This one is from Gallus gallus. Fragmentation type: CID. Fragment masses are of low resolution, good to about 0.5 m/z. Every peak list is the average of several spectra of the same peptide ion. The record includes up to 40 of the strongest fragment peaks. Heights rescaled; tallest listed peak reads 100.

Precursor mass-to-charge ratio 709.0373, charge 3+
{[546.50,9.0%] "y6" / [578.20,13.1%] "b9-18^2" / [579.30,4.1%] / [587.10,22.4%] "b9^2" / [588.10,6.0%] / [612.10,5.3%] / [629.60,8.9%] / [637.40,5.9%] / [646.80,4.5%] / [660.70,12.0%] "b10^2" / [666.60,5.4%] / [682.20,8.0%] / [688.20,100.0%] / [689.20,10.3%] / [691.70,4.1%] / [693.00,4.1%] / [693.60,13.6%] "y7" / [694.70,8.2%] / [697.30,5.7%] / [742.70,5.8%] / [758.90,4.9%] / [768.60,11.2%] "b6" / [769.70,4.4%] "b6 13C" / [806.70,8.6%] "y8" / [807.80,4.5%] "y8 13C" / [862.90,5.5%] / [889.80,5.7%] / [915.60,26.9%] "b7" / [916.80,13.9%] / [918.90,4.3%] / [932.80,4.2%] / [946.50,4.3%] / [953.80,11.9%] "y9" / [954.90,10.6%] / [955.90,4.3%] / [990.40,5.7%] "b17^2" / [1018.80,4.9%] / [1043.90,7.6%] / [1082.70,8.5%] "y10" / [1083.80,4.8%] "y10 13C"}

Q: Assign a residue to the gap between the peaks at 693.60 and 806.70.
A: The gap amounts to 113.10; the matching residue is leucine or isoleucine (L/I) at residue mass 113.08.

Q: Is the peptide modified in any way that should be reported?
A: The answer is yes: oxidation on M12.

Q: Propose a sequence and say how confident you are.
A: VFRFSMFKEFLM[Oxidation]SGLAAK
Certainty: almost certain

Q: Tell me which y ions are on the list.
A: y6, y7, y8, y9 and y10.

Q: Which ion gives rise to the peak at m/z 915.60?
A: The signal at m/z 915.60 is annotated b7: the first 7 residues (VFRFSMF), charge 1+.